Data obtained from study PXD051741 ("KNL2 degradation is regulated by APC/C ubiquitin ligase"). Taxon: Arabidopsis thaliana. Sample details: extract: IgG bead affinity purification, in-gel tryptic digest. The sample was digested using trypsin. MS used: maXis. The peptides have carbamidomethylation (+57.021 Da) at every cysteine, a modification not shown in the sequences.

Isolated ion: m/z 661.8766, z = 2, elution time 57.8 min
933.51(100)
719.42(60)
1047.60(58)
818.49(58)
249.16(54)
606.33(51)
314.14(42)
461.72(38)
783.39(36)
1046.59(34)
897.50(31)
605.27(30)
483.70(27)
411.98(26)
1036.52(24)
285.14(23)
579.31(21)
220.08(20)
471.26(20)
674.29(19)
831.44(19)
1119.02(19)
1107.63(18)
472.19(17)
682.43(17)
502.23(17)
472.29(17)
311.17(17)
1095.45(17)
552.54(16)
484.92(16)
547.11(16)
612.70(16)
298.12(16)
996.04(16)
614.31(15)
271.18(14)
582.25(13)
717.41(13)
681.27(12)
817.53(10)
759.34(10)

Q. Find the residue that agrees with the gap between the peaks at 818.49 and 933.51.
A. Difference 115.02, in line with aspartate (D) (residue mass 115.03).

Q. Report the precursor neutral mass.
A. From (m/z − 1.00728) × 2 we get 1321.739 Da.

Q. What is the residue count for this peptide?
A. Its length is 11 residues.

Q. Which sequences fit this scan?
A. YILDVLFNGLR
Assignment confidence: firm
Could also be: -

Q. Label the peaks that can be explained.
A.
y8 933.51
y6 719.42
y7 818.49
a2 249.16
y5 606.33
y9 1046.59
y2-NH3 271.18
b6 717.41

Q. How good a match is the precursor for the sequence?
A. The theoretical value, m/z 661.8770, yields a relative error of -0.6 ppm.

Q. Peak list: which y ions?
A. y5, y6, y7, y8 and y9.

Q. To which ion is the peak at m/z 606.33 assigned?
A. The ion y5 gives the peak at m/z 606.33; it corresponds to the last 5 residues (FNGLR), charge 1+.